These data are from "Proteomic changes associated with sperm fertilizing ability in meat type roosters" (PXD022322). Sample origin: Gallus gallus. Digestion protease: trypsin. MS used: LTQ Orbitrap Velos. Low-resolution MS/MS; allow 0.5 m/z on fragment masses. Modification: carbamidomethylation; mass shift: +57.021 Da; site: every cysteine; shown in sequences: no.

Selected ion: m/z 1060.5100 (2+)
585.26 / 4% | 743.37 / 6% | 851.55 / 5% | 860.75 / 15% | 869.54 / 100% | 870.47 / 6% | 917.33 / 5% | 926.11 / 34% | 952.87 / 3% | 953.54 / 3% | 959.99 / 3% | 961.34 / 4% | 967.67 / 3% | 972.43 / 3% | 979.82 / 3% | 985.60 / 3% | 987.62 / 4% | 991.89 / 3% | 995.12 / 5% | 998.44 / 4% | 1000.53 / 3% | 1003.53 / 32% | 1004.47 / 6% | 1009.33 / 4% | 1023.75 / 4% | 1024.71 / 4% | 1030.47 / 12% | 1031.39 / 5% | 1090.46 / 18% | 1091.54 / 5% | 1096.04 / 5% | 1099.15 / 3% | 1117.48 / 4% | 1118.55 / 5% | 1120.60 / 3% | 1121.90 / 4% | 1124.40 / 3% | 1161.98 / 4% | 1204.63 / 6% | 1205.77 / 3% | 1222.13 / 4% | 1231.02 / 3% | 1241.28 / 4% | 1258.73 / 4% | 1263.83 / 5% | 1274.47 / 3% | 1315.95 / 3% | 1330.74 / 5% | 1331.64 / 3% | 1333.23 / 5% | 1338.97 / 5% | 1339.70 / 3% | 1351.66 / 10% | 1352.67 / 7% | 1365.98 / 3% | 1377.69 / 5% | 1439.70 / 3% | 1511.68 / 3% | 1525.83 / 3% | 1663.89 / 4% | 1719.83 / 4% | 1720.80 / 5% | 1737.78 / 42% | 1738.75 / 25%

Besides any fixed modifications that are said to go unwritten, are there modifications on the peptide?
No, none to report.

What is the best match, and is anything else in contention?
{"VVALPECFNSPYGTQYFK": "99%"}

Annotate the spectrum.
585.26 = y(4), 743.37 = y(6), 1003.53 = y(8), 1090.46 = y(9), 1204.63 = y(10), 1351.66 = y(11), 1511.68 = y(12), 1737.78 = y(14), 869.54 = y(14) 2+, 926.11 = y(15) 2+, 1030.47 = b(9), 1117.48 = b(10), 1377.69 = b(12), 1663.89 = b(15), 985.60 = y(8)-H2O, 1719.83 = y(14)-H2O, 1720.80 = y(14)-NH3, 1004.47 = y(8) M+1, 1031.39 = b(9) M+1, 1091.54 = y(9) M+1, 1205.77 = y(10) M+1, 1352.67 = y(11) M+1, 1738.75 = y(14) M+1